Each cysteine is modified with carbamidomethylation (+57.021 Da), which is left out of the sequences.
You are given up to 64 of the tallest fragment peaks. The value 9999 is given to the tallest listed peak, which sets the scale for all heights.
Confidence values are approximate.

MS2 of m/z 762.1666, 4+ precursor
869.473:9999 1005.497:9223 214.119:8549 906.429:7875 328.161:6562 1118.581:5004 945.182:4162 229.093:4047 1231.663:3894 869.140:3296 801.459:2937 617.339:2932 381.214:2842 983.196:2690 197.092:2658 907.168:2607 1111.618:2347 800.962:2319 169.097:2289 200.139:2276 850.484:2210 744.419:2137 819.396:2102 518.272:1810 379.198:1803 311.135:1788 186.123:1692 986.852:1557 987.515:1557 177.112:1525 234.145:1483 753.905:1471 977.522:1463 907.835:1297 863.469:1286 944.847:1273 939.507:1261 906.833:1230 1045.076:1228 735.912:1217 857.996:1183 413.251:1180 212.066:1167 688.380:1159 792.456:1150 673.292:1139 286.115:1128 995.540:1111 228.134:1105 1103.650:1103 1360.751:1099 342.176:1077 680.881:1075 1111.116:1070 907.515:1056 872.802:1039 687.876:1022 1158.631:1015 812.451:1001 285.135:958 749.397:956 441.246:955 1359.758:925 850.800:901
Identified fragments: [(234.145, "y2 +SK"), (381.214, "y3 +F"), (518.272, "y4 +H"), (617.339, "y5 +V"), (819.396, "y7 +SD"), (906.429, "y8 +S"), (1005.497, "y9 +V"), (1118.581, "y10 +I"), (1231.663, "y11 +L"), (1359.758, "y12 +K"), (1111.116, "y19 2+"), (869.140, "y23 3+"), (906.833, "y24 3+ +L"), (944.847, "y25 3+ +N"), (214.119, "b2 +VN"), (328.161, "b3 +N"), (441.246, "b4 +L"), (792.456, "y14-NH3 2+"), (197.092, "b2-NH3"), (311.135, "b3-NH3"), (186.123, "a2"), (413.251, "a4"), (200.139, "int. NL-CO"), (228.134, "int. NL"), (229.093, "int. NN"), (285.135, "int. HF"), (286.115, "int. GNN"), (342.176, "int. NNL"), (869.473, "y23 3+ isotope"), (907.168, "y24 3+ isotope"), (945.182, "y25 3+ isotope"), (1111.618, "y19 2+ isotope"), (1360.751, "y12 isotope")]
Putative peptide: VNNLGNNVTFERSKLKLIVSSDVHFSK - confident, 99%
Theoretical neutral mass: 3044.6407 Da
Mass error: -1.1 ppm
Share of listed intensity explained: 69%
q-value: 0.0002
Protein match: Large ribosomal subunit protein eL22 (RpL22, P50887)
Protein positions: 225-251
Protein's organism: Drosophila melanogaster
Order not fixed by the main ion series: V1-N2, G5-V8, T9-L15, S21-D22, S26-K27

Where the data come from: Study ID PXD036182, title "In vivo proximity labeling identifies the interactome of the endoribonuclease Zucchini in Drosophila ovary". The sample under study is from Drosophila melanogaster. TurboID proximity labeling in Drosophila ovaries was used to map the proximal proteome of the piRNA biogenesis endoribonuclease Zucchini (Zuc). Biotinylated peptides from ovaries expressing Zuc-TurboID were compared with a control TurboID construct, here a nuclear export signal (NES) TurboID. Experimental condition: material: ovary; extract: streptavidin-enriched biotinylated peptides. Protein cleavage by trypsin. These are HCD spectra acquired on Orbitrap Eclipse.